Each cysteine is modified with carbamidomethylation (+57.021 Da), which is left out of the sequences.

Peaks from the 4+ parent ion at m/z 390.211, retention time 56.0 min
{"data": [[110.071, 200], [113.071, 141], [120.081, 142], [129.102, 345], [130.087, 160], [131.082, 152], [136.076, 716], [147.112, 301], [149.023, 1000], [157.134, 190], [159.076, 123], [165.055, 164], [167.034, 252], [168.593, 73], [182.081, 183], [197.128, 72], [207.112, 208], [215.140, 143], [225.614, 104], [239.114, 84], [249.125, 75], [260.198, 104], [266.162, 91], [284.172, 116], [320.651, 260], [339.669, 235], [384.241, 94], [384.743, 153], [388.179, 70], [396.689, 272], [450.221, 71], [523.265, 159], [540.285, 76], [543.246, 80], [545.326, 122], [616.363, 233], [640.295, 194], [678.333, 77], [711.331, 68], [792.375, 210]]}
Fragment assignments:
| m/z | ion |
|---|---|
| 147.112 | y1 +K |
| 284.172 | y2 +H |
| 540.285 | y4 +QQ |
| 168.593 | b2++ +(+42.01)-RH |
| 450.221 | b3 +N |
| 225.614 | b3++ |
| 678.333 | b5 +LD |
| 339.669 | b5++ |
| 792.375 | b6 +N |
| 396.689 | b6++ |
| 129.102 | y1-H2O |
| 130.087 | y1-NH3 |
| 266.162 | y2-H2O |
| 523.265 | y4-NH3 |
| 388.179 | b6-NH3++ |
| 110.071 | imm(H) |
Peptide candidates:
* (+42.01)-RHNLDNLLQQHK | 0.85
Theoretical neutral mass: 1556.8172 Da | Bonds covered: 7 of 11 | Species: Mus musculus | Observed mass: 1556.815 Da | Order taken from the database: R1-H2, L4-D5

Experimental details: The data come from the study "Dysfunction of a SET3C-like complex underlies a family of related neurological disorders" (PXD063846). This sample is of Mus musculus origin. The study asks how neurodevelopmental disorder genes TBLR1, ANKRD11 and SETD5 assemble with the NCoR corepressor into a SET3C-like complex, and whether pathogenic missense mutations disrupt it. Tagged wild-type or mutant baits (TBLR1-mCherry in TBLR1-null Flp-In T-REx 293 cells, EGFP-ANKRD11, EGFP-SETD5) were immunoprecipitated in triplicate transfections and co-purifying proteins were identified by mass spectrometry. The protein sample was treated with trypsin for digestion. Fragmentation type: HCD.